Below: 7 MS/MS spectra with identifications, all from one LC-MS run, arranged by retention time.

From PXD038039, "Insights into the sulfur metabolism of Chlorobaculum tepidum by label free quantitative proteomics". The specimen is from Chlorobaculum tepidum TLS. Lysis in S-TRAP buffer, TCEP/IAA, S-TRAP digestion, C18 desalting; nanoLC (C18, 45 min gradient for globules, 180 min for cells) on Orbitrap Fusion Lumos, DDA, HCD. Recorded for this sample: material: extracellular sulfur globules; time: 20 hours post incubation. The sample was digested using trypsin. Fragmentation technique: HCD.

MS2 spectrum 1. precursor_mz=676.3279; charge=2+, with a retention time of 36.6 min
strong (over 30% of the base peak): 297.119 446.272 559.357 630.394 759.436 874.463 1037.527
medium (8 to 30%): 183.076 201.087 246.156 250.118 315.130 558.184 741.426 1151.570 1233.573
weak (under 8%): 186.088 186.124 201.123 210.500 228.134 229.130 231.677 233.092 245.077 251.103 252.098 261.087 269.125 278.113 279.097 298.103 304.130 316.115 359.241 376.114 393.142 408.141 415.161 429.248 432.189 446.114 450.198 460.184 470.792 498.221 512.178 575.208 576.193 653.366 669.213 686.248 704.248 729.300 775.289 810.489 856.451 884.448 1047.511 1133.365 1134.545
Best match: EANYDEALSIAR 0.99
Chemical formula: C57H90N16O22
Calculated monoisotopic mass: 1350.6416 Da
Share of listed intensity explained: 85%
Species: Chlorobaculum tepidum
Residues the ladder does not order: E1-A2, A11-R12
Marked peaks: b2-H2O = 183.076, AN internal = 186.088, b2 = 201.087, LS internal = 201.123, y2-NH3 = 229.130, DE internal = 245.077, y2 = 246.156, NY-CO internal = 250.118, YD-CO internal = 251.103, NY internal = 278.113, YD internal = 279.097, b3-H2O = 297.119, b3-NH3 = 298.103, b3 = 315.130, DEA internal = 316.115, y3 = 359.241, NYD internal = 393.142, YDE internal = 408.141, y4-NH3 = 429.248, y4 = 446.272, b4-H2O = 460.184, y5 = 559.357, b5-H2O = 575.208, b5-NH3 = 576.193, y6 = 630.394, b6-H2O = 704.248, y7-H2O = 741.426, y7 = 759.436, b7-H2O = 775.289, y8-H2O = 856.451, y8 = 874.463, y9 = 1037.527, y10-NH3 = 1134.545, y10 = 1151.570

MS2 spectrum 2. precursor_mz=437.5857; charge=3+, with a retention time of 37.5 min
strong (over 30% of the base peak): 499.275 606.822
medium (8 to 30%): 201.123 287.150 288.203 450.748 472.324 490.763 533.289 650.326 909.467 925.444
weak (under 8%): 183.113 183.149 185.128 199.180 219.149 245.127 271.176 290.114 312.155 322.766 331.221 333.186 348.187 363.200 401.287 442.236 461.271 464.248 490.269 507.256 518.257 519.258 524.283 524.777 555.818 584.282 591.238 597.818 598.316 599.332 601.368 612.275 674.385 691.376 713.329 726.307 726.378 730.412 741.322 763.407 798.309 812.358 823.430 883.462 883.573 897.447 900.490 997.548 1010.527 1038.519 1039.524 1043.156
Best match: ISIPPLTEERR 0.99
Chemical formula: C57H99N17O18
Calculated monoisotopic mass: 1309.7354 Da
Share of listed intensity explained: 26%
Species: Chlorobaculum tepidum
Residues the ladder does not order: P5-E9
Marked peaks: b2-H2O = 183.113, b2 = 201.123, y2 = 331.221, y8+++ = 333.186, y7-NH3++ = 442.236, y7++ = 450.748, y8-H2O++ = 490.269, y8-NH3++ = 490.763, y8++ = 499.275, y9++ = 555.818, y10++ = 599.332, PLTEER internal = 726.378, y7-NH3 = 883.462, y7 = 900.490, y8 = 997.548

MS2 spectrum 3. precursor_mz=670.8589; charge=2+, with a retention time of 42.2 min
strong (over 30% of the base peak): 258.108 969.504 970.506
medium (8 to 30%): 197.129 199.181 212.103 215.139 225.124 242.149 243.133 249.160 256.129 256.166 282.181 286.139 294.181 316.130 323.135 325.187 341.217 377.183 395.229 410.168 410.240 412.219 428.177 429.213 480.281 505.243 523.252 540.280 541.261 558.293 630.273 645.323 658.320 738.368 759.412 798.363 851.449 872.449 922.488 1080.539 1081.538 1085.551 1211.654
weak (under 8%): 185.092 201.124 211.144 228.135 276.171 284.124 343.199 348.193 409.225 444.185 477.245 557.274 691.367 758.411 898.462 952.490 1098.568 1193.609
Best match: AALYAIEEYAVK 0.90
Chemical formula: C63H97N13O19
Calculated monoisotopic mass: 1339.7024 Da
Share of listed intensity explained: 9%
Species: Chlorobaculum tepidum
Residues the ladder does not order: A1-L3, Y9-K12
Marked peaks: b3 = 256.166, y4 = 480.281, y6 = 738.368, y7 = 851.449, y8 = 922.488, y9 = 1085.551

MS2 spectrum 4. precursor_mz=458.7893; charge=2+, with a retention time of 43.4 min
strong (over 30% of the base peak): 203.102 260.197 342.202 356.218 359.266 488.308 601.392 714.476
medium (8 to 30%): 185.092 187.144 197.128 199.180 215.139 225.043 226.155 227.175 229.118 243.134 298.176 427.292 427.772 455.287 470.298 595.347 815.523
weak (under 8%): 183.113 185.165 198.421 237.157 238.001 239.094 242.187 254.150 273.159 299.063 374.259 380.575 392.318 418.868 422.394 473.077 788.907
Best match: TTILEVLK 0.99
Chemical formula: C42H77N9O13
Calculated monoisotopic mass: 915.5641 Da
Share of listed intensity explained: 83%
Species: Chlorobaculum tepidum
Residues the ladder does not order: L7-K8
Marked peaks: b2-H2O = 185.092, TI-CO internal = 187.144, TI-H2O internal = 197.128, IL-CO internal = 199.180, b2 = 203.102, TI internal = 215.139, IL internal = 227.175, EV internal = 229.118, y2-H2O = 242.187, LE internal = 243.134, y2 = 260.197, b3-H2O = 298.176, LEV internal = 342.202, ILE internal = 356.218, y3 = 359.266, ILEV internal = 455.287, y4-H2O = 470.298, y4 = 488.308, y5 = 601.392, y6 = 714.476, y7 = 815.523

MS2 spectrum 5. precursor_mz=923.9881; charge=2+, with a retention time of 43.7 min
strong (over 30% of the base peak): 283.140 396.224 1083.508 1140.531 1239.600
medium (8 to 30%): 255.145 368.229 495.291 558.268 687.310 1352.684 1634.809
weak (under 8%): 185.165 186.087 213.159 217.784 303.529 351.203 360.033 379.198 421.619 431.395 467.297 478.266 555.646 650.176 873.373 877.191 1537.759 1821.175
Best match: LVPGQIVGPIADEGYYR 0.99
Chemical formula: C85H131N21O25
Calculated monoisotopic mass: 1845.9625 Da
Share of listed intensity explained: 86%
Species: Chlorobaculum tepidum
Residues the ladder does not order: L1-V2, G4-Q5, P9-I10, A11-D12, G14-R17
Marked peaks: a2 = 185.165, GQ internal = 186.087, b2 = 213.159, PGQ internal = 283.140, PGQI internal = 396.224, a5 = 467.297, b5-NH3 = 478.266, b5 = 495.291, y4 = 558.268, y5 = 687.310, y7 = 873.373, y9 = 1083.508, y10 = 1140.531, y11 = 1239.600, y12 = 1352.684, y14 = 1537.759, y15 = 1634.809

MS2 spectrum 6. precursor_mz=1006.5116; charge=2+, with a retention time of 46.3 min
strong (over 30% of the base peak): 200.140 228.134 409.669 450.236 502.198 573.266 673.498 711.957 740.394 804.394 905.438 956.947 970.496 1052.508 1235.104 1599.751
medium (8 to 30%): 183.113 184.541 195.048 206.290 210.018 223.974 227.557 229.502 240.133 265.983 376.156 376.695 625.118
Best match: QVLSGIAQYFTPEQM(ox)VGK 0.90
Chemical formula: C90H142N22O28S
Calculated monoisotopic mass: 2011.0085 Da
Share of listed intensity explained: 45%
Species: Chlorobaculum tepidum
Residues the ladder does not order: Q1-V2, L3-Y9, P12-Q14, M15-K18
Marked peaks: a2 = 200.140, b2 = 228.134, y4 = 450.236, PEQM(ox) internal = 502.198, y7-CH4SO = 740.394, y7 = 804.394, y8 = 905.438, y9 = 1052.508

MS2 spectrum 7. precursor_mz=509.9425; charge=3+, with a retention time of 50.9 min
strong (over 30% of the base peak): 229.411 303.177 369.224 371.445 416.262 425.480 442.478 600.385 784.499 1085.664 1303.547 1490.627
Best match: SDGEGVAQALALLGAR 0.90
Chemical formula: C64H110N20O23
Calculated monoisotopic mass: 1526.8053 Da
Share of listed intensity explained: 39%
Species: Chlorobaculum tepidum
Residues the ladder does not order: S1-Q8, A9-L10, A11-L12, G14-R16
Marked peaks: y3 = 303.177, y4 = 416.262, y6 = 600.385, y8 = 784.499